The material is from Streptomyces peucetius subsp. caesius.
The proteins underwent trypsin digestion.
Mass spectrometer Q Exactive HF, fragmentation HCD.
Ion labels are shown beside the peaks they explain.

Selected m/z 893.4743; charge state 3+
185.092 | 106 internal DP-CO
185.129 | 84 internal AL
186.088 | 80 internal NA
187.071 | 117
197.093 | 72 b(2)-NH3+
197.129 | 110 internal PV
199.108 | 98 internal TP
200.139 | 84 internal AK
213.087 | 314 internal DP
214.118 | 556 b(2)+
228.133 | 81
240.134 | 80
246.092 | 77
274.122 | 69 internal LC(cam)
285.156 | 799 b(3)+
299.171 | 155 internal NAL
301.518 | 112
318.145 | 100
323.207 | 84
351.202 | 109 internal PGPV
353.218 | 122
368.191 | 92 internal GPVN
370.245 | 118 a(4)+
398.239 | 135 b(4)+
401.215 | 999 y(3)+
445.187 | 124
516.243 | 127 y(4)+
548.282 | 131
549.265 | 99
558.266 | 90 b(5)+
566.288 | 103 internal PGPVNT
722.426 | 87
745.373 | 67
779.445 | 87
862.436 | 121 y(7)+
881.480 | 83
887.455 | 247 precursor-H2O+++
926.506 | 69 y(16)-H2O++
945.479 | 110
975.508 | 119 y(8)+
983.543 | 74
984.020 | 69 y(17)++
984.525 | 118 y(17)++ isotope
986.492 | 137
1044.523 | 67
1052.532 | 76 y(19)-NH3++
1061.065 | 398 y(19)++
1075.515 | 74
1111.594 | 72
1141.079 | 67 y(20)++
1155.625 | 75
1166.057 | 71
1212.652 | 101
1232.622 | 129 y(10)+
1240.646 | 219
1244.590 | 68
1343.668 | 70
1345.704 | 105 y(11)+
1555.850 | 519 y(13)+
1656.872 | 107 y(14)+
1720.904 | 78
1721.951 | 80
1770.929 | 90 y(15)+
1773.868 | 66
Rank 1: VNALC(cam)PGPVNTPLLQELFAKDPER - 99%
Mods: carbamidomethylation on C5
Precursor error: +4.2 ppm
Intensity explained: 70%
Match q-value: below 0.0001
Organism: Streptomyces peucetius